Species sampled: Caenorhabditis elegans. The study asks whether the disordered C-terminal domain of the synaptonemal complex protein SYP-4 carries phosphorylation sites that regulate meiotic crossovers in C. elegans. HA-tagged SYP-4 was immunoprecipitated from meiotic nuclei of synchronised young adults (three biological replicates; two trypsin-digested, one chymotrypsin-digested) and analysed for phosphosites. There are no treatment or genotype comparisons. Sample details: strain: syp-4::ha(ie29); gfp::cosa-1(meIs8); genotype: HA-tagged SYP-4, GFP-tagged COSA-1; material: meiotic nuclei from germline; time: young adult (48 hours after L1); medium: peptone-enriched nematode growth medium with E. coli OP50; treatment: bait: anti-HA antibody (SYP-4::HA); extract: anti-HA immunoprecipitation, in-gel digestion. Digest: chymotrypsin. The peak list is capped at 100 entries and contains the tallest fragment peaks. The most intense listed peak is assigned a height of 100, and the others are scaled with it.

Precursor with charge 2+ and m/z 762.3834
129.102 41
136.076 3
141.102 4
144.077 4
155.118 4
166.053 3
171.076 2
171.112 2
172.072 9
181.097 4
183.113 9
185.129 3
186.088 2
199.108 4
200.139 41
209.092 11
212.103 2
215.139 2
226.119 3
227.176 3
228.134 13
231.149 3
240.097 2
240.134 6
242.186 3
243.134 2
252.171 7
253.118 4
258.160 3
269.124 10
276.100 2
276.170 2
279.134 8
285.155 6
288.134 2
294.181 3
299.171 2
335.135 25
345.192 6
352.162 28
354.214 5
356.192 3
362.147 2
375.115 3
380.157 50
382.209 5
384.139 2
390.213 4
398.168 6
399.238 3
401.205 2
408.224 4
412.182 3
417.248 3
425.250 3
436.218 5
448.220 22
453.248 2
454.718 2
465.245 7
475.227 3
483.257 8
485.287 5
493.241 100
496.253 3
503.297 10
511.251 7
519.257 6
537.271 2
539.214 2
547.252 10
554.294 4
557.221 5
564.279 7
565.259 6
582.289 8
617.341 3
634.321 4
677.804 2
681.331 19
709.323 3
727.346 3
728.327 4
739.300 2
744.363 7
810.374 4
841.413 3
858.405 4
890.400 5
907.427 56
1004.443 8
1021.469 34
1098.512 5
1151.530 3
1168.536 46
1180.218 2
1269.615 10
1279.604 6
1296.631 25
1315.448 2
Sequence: NIKFNPEGQSARY (confidence 99%)
Modifications: none
Chemical formula: C67H102N20O21
Calculated monoisotopic mass: 1522.7528 Da
Error: -0.4 ppm
Intensity explained: 34%
Backbone bonds with an ion: 7 of 12
From protein: LAMP family protein lmp-1 (lmp-1, Q11117)
Residues: 82-94
Precursor neutral mass: 1522.752 Da
Order not fixed by the main ion series: N1-I2, G8-Q9, S10-Y13
Identified fragments: 907.427 y8, 1168.536 y10, 200.139 a2, 1021.469 y9, 1296.631 y11, 681.331 y6, 228.134 b2, 503.297 b4, 1004.443 y9-NH3, 398.168 NPEG internal, 1279.604 y11-NH3, 1098.512 b10-NH3, 890.400 y8-NH3, 485.287 b4-H2O, 390.213 KFN internal, 810.374 y7, 136.076 immonium Y, 617.341 b5, 412.182 PEGQ internal, 496.253 y4